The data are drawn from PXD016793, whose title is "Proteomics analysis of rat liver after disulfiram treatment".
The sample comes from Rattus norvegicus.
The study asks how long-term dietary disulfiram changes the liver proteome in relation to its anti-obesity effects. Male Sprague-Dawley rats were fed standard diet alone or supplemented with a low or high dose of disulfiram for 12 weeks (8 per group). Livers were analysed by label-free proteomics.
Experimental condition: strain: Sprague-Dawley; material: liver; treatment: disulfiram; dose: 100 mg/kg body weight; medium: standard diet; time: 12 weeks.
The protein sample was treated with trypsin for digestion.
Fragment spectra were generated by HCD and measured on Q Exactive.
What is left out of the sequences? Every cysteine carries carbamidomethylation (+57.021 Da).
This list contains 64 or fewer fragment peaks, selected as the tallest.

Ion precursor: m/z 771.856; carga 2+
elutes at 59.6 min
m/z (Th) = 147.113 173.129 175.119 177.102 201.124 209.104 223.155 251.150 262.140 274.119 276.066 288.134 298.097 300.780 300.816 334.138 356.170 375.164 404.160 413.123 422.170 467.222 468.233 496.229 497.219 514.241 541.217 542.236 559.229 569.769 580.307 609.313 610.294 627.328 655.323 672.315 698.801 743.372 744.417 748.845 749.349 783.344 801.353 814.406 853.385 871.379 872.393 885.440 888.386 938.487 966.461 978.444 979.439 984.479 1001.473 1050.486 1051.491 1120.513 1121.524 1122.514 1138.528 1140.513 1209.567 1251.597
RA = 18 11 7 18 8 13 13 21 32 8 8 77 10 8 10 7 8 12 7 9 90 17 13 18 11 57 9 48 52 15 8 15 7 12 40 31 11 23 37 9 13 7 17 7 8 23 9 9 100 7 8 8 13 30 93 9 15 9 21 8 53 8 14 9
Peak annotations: 147.113 y1, 262.140 y2, 422.170 y3, 559.229 y4, 672.315 y5, 801.353 y6, 888.386 y7, 1001.473 y8, 1138.528 y9, 569.769 y9^2+, 1209.567 y10, 334.138 b3, 542.236 b5, 655.323 b6, 984.479 b9, 698.801 b12^2+, 404.160 y3-H2O, 541.217 y4-H2O, 783.344 y6-H2O, 1120.513 y9-H2O, 853.385 b8-H2O, 966.461 b9-H2O, 514.241 a5, 627.328 a6, 173.129 int(LS-CO), 201.124 int(LS), 209.104 int(AH), 223.155 int(HL-CO), 251.150 int(HL), 276.066 int(CD), 298.097 int(HC), 356.170 int(FAH), 413.123 int(HCD), 467.222 int(HLSE)
Sequence: (fo)-GTFAHLSELHCDK (prob. 85%)
PTMs: formylation on the N-terminus; Elemental formula: C66H99N19O22S; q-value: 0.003; Measured neutral mass: 1541.697 Da; Residues whose order the peaks leave open: G1-F3